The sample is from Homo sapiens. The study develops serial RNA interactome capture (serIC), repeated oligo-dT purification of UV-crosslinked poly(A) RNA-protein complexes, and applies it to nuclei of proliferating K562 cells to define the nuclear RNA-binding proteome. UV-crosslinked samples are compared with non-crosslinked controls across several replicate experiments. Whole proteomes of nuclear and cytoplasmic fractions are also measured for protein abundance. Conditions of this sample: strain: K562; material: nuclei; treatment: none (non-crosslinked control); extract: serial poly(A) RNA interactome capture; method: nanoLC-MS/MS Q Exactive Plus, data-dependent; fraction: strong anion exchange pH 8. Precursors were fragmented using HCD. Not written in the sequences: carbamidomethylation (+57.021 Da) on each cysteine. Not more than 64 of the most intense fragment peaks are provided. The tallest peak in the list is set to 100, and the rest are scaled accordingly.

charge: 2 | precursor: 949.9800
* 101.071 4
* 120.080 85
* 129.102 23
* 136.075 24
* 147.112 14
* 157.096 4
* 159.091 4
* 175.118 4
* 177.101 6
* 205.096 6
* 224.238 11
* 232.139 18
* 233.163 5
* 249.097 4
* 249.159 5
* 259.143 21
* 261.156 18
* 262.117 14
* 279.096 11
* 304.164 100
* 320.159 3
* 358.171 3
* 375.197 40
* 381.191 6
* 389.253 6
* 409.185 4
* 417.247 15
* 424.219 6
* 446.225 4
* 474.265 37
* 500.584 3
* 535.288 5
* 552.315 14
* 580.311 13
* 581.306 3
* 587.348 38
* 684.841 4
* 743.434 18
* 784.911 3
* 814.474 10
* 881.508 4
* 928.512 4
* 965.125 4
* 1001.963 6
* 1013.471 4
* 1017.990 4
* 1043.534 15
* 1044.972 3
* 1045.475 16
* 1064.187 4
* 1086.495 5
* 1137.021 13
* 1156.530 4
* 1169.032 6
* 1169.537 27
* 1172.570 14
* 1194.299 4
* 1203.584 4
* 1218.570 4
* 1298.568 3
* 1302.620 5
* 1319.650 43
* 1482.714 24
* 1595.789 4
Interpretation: GVFLYFEDNAGVIVNNK [confident]
Molecular formula: C88H131N21O26 | Calculated monoisotopic mass: 1897.9574 Da | Precursor mass error: -6.3 ppm | Explained intensity: 67% | Bonds covered: 13 of 16 | Precursor neutral mass: 1897.945 Da
Ion assignments:
mz,ion
304.164,b3
120.080,imm F
1319.650,y12
375.197,y3
587.348,y5
474.265,y4
1482.714,y13
136.075,imm Y
129.102,a2
261.156,y2
743.434,y7
417.247,b4
1043.534,y10
147.112,y1
552.315,a5
580.311,b5
814.474,y8
389.253,a4
424.219,internal-FLY
1302.620,y12-17
157.096,b2
1595.789,y14
1156.530,b10
928.512,y9
358.171,y3-17